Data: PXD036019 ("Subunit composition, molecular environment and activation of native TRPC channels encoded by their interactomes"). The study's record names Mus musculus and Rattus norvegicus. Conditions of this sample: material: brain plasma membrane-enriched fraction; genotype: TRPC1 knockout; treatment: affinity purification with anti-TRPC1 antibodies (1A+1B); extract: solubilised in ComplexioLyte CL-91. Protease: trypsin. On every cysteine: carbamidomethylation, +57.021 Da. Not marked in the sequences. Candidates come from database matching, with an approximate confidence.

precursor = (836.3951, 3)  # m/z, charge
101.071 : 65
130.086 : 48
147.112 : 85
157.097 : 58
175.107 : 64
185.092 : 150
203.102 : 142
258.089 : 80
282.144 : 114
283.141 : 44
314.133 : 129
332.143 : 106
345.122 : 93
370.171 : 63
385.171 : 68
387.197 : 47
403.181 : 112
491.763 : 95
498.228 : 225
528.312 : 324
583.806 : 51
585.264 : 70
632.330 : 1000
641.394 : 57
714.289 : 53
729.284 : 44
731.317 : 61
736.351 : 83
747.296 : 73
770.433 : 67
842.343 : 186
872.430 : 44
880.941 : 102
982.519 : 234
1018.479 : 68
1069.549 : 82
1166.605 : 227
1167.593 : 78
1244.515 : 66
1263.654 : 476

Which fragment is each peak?
y1	147.112
y5	528.312
y6	641.394
y7	770.433
y9	982.519
y9++	491.763
y10	1069.549
y11	1166.605
y11++	583.806
y12	1263.654
y12++	632.330
y17++	880.941
b2	203.102
b3	332.143
b4	403.181
b7	747.296
b12	1244.515
y1-NH3	130.086
y17-NH3++	872.430
b2-H2O	185.092
b3-H2O	314.133
b4-H2O	385.171
b7-H2O	729.284
a2	175.107
int. PC	258.089
int. PPS	282.144
int. PAN	283.141
int. PCS	345.122
int. PGSQ	370.171
int. PGSQQ	498.228
immonium Q	101.071
y11 isotope	1167.593

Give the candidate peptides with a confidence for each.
{"TTEAPCSPGSQQPPSPDELPANVK": "99%"}

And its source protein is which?
Isoform 1 of Protein scribble homolog (Scrib, Q80U72-1, Mus musculus), residues 1278 to 1301.

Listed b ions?
b2, b3, b4, b7 and b12.

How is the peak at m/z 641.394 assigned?
The identity of the m/z 641.394 peak is y6: the last 6 residues (LPANVK), charge 1+.